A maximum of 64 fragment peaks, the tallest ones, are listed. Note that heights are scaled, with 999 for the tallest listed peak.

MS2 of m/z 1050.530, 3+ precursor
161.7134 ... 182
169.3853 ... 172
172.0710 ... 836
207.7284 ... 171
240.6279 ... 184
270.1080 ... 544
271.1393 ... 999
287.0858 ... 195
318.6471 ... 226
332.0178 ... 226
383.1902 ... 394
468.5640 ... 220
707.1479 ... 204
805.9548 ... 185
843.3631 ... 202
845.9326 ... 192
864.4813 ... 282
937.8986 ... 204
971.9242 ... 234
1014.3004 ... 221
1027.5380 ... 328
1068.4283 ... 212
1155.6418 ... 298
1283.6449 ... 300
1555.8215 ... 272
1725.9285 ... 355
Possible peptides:
1. GNVVTNPGDLMYYGIDATIKYSFQELIK, probability 90%
Molecular formula: C144H221N33O44S
Calculated monoisotopic mass: 3148.5791 Da
Share of listed intensity explained: 55%
Bond coverage: 7 of 27
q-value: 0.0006
Observed mass: 3148.568 Da
Peak labels:
m/z 864.48: y7
m/z 1027.54: y8
m/z 1155.64: y9
m/z 1555.82: y13
m/z 1725.93: y15
m/z 172.07: b2
m/z 271.14: b3
m/z 270.11: internal-PGD
m/z 383.19: internal-PGDL

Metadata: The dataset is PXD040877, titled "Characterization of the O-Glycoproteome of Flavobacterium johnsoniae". Organism of origin: Flavobacterium johnsoniae UW101. Recorded for this sample: strain: UW101; extract: SDS-PAGE gel bands, trypsin digest. Proteolysis was carried out with trypsin. The peptides were measured on Orbitrap Fusion Lumos.